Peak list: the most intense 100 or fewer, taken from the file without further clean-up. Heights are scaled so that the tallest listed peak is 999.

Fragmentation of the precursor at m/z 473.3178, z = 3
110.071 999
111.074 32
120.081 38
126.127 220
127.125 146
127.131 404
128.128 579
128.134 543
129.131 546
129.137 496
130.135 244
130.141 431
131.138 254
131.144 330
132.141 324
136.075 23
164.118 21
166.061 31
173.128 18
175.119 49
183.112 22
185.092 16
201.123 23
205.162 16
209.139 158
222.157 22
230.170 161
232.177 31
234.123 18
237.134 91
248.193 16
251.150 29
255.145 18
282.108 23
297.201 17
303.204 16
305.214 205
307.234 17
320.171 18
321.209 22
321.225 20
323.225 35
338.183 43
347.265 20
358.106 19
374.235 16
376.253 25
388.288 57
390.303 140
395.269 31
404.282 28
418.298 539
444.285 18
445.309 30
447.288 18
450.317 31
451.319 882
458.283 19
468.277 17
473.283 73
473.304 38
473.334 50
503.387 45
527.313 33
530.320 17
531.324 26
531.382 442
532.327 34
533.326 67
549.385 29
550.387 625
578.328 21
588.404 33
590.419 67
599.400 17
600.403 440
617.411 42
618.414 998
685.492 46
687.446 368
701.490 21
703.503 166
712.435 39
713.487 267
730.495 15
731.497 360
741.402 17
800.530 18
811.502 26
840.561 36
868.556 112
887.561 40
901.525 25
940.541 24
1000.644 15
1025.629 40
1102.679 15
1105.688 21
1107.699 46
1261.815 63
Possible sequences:
1. (+304.21)-LISIHVK(+304.21): 99%
Modifications: a TMTpro tag on the N-terminus and a TMTpro tag on K7 | Theoretical neutral mass: 1416.9314 Da | Bond coverage: 6 of 6 | From protein: Stalled ribosome sensor GCN1 (Gcn1, E9PVA8) | Species: Mus musculus | Observed mass: 1416.932 Da | Residues the ladder does not order: none
Annotation:
m/z 451.319: y1
m/z 550.387: y2
m/z 687.446: y3
m/z 800.530: y4
m/z 887.561: y5
m/z 444.285: y5^2
m/z 1000.644: y6
m/z 418.298: b1
m/z 531.382: b2
m/z 618.414: b3
m/z 731.497: b4
m/z 868.556: b5
m/z 600.403: b3-18
m/z 713.487: b4-18
m/z 390.303: a1
m/z 503.387: a2
m/z 590.419: a3
m/z 703.503: a4
m/z 840.561: a5
m/z 173.128: int(IS-28)
m/z 183.112: int(IS-18)
m/z 201.123: int(IS)
m/z 209.139: int(HV-28)
m/z 237.134: int(HV)
m/z 251.150: int(IH)
m/z 320.171: int(SIH-18)
m/z 338.183: int(SIH)
m/z 110.071: immonium H
m/z 305.214: whole tag
m/z 126.127: reporter
m/z 127.125: reporter
m/z 127.131: reporter
m/z 128.128: reporter
m/z 128.134: reporter
m/z 129.131: reporter
m/z 129.137: reporter
m/z 130.135: reporter
m/z 130.141: reporter
m/z 131.138: reporter
m/z 131.144: reporter
m/z 132.141: reporter
m/z 111.074: immonium H M+1

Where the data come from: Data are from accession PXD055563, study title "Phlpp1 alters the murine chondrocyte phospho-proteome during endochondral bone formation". The sample derives from Mus musculus. Experimental condition: material: chondrocytes; extract: total protein (unenriched); fraction: 01. Digestion: trypsin. Instrument = Orbitrap Fusion Lumos.